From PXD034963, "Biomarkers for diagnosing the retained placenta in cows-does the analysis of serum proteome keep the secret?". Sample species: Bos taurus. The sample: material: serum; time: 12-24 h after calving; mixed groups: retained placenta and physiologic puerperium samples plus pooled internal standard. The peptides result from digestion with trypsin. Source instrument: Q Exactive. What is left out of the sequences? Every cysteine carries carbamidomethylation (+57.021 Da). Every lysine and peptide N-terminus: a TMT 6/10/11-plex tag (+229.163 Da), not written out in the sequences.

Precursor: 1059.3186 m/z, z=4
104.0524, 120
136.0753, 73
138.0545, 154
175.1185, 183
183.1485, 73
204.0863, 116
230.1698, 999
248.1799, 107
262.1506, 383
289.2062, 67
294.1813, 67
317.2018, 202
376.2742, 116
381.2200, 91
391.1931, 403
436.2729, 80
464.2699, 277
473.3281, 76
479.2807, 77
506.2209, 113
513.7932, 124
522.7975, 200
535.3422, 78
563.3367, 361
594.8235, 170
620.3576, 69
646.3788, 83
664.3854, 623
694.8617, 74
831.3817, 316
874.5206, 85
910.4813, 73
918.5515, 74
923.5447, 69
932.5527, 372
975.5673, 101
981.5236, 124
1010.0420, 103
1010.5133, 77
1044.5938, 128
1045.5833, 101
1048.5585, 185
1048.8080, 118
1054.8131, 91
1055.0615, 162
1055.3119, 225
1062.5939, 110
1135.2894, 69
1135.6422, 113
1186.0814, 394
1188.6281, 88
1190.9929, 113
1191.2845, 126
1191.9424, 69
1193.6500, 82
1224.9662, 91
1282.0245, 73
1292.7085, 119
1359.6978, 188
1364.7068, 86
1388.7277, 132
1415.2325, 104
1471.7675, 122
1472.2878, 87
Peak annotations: 175.1185 (y1); 262.1506 (y2); 391.1931 (y3); 506.2209 (y4); 831.3817 (y7); 594.8235 (y8^2); 1388.7277 (y10); 694.8617 (y10^2); 1186.0814 (y19^2); 1364.7068 (y20^2); 1415.2325 (y21^2); 1471.7675 (y22^2); 981.5236 (y22^3); 317.2018 (b1); 464.2699 (b2); 563.3367 (b3); 664.3854 (b4); 874.5206 (b6); 975.5673 (b7); 1062.5939 (b8); 1193.6500 (b9); 1292.7085 (b10); 932.5527 (b13^2); 1135.2894 (b25^3); 1282.0245 (b29^3); 646.3788 (b4-18); 1044.5938 (b8-18); 923.5447 (b13-18^2); 289.2062 (a1); 436.2729 (a2); 535.3422 (a3); 1054.8131 (p-18^4); 1055.0615 (p-17^4); 104.0524 (imm. M); 230.1698 (whole tag); 1055.3119 (p-17^4 M+1)
Sequence: SFVTPLTSMVITKPEGQEQSQVAEKPVEDESR
Posterior probability: 99%
Mods: only the fixed ones | Share of listed intensity explained: 71% | Protein match: Inter-alpha-trypsin inhibitor heavy chain H4 (ITIH4, Q3T052) | Organism: Bos taurus | Residues the ladder does not order: P5-L6, P14-V22, A23-E24, P26-E28